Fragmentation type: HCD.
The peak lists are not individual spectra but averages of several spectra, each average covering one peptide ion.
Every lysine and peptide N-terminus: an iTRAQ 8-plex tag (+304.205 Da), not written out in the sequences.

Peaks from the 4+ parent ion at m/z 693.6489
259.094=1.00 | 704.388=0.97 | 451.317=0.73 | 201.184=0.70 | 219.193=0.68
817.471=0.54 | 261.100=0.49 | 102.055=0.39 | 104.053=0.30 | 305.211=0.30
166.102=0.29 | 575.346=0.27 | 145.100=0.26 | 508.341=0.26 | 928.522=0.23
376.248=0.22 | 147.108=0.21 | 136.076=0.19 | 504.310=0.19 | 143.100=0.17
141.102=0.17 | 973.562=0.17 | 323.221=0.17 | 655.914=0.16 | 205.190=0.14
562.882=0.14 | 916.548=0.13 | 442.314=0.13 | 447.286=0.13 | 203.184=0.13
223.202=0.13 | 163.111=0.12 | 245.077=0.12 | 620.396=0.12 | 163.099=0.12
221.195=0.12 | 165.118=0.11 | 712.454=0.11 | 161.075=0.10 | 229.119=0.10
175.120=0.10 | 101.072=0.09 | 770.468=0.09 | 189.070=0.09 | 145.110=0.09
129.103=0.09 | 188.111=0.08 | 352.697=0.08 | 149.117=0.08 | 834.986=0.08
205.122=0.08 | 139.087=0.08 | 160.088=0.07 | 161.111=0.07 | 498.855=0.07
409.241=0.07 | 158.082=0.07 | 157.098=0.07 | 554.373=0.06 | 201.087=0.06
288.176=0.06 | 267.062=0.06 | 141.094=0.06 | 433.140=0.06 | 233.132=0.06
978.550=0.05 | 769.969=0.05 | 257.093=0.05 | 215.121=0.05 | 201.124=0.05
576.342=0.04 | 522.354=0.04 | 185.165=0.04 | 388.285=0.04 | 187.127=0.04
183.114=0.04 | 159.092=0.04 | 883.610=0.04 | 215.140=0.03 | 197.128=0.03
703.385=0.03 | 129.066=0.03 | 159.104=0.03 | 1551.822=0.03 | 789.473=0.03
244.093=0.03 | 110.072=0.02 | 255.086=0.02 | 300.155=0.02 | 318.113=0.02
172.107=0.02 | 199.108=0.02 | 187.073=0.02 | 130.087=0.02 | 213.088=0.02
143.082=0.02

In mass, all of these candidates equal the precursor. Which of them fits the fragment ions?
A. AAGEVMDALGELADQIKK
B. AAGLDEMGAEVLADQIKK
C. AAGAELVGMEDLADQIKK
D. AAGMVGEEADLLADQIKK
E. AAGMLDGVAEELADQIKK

C, i.e. AAGAELVGMEDLADQIKK.

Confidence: 0.99
Identified fragments: [(704.388, "b5"), (451.317, "y1"), (817.471, "b6"), (102.055, "immonium E"), (104.053, "immonium M"), (305.211, "intact tag"), (575.346, "b4"), (928.522, "y11^2"), (376.248, "b1"), (504.310, "b3"), (973.562, "b8"), (655.914, "y6^2"), (562.882, "y4^2"), (916.548, "b7"), (442.314, "y2^2"), (447.286, "b2"), (620.396, "y5^2"), (712.454, "y7^2"), (101.072, "immonium Q"), (770.468, "y8^2 iso1"), (498.855, "y3^2"), (554.373, "y4-NH3^2"), (433.140, "internal GMED"), (769.969, "y8^2"), (576.342, "b4 iso1"), (883.610, "y2"), (789.473, "a6"), (300.155, "internal DLA"), (318.113, "internal GME")]